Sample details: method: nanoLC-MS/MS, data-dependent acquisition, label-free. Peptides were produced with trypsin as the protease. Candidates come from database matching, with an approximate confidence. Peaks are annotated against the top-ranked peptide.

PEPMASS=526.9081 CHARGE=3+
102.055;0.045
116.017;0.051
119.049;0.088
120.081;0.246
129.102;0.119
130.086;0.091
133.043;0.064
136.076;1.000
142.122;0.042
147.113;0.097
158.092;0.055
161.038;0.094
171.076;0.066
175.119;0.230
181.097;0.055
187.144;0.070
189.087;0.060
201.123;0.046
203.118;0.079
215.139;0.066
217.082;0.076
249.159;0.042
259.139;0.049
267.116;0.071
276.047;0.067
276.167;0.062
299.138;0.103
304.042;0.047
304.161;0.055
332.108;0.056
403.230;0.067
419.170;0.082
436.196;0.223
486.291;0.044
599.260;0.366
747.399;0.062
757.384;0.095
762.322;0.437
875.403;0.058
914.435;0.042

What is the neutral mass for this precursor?
Multiplying (m/z − 1.00728) by 3 gives a neutral mass of 1577.702 Da.

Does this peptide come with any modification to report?
Modified: yes (carbamidomethylation on C11).

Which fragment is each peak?
ion	m/z
y1	175.119
y2	276.167
y3	436.196
y4	599.260
y5	762.322
y6	875.403
b2	215.139
y1-NH3	158.092
y2-NH3	259.139
y3-NH3	419.170
a2	187.144
int. TS-H2O	171.076
int. TS	189.087
int. SE	217.082
int. SED	332.108
immonium E	102.055
immonium C(cam)	133.043
immonium Y	136.076

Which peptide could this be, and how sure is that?
  LTSEDSAIYYC(cam)TR (99%)